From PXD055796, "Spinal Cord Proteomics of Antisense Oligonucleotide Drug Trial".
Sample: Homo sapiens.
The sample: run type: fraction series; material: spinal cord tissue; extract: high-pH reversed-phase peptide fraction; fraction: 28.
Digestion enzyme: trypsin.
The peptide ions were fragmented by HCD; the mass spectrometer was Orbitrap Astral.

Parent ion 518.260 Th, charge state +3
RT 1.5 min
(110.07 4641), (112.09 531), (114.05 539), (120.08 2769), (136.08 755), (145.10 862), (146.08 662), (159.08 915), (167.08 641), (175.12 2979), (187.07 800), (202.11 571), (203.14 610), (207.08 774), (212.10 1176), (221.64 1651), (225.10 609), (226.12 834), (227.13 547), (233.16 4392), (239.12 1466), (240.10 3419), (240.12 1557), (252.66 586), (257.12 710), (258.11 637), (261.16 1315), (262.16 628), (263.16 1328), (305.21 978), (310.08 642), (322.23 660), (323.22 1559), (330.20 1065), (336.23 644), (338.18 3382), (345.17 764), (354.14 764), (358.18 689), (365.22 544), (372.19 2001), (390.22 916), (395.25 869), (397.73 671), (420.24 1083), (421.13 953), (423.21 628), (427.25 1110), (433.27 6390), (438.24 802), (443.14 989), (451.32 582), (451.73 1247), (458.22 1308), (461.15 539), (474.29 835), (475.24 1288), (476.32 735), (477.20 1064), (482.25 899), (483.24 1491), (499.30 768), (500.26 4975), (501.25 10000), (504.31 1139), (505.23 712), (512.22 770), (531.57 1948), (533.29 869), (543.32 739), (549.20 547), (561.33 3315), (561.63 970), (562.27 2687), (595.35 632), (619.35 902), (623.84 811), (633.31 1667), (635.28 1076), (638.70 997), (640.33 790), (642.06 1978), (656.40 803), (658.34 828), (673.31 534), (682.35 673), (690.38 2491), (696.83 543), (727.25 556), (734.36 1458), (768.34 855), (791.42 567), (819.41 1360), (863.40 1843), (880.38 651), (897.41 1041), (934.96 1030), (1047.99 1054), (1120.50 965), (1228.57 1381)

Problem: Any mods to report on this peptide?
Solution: Yep: a TMTpro tag on the N-terminus.

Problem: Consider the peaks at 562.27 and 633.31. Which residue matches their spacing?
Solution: The match is alanine (A): gap 71.04, residue mass 71.04.

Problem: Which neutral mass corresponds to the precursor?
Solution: Result 1551.758 Da; calc: (m/z − 1.00728) × 3.

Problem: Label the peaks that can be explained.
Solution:
- 175.12: y1
- 338.18: y2
- 475.24: y3
- 562.27: y4
- 633.31: y5
- 734.36: y6
- 863.40: y7
- 1120.50: y10
- 433.27: b1
- 504.31: b2
- 561.33: b3
- 690.38: b4
- 819.41: b5
- 458.22: y3-NH3
- 543.32: b3-H2O
- 476.32: a2
- 791.42: a5
- 240.10: internal AGE-H2O
- 258.11: internal AGE
- 110.07: immonium H
- 112.09: immonium R-NH3
- 136.08: immonium Y
- 305.21: tag ion

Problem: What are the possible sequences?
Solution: (tmtpro)-QAGEETASHYR - high

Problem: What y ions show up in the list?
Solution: y1, y2, y3, y4, y5, y6, y7 and y10.

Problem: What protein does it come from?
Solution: Neurochondrin (NCDN, Q9UBB6), residues 708 to 718.

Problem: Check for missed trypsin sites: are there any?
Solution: Zero missed sites.